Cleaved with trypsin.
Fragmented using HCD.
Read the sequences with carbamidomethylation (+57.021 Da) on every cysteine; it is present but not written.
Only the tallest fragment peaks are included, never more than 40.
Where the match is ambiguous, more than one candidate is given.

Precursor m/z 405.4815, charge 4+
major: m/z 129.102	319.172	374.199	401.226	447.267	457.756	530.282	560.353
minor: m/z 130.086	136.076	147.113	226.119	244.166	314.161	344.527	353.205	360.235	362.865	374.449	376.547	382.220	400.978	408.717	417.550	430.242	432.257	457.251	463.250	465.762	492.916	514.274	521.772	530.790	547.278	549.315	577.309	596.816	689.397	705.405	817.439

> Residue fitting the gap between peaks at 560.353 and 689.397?
For a gap of 129.044, the match is glutamate (E), with residue mass 129.043.

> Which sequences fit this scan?
RKYEKPQELSGRK (confidence 99%)

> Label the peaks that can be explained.
| m/z | ion |
|---|---|
| 129.102 | y1-H2O |
| 130.086 | y1-NH3 |
| 136.076 | immonium Y |
| 147.113 | y1 |
| 226.119 | int. PQ |
| 353.205 | b5 2+ |
| 360.235 | y3 |
| 400.978 | prec-H2O 4+ |
| 401.226 | prec-NH3 4+ |
| 430.242 | y4-NH3 |
| 447.267 | y4 |
| 457.251 | b7-NH3 2+ |
| 457.756 | y8 2+ |
| 465.762 | b7 2+ |
| 521.772 | b8-NH3 2+ |
| 530.282 | b8 2+ |
| 549.315 | a4 |
| 560.353 | y5 |
| 577.309 | b4 |
| 689.397 | y6 |
| 705.405 | b5 |

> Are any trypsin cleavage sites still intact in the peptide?
After R1, K2 and R12; 3 in total.

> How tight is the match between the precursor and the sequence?
Error +1.1 ppm vs. calculated m/z 405.4810.

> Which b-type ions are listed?
b4, b5, b7 and b8.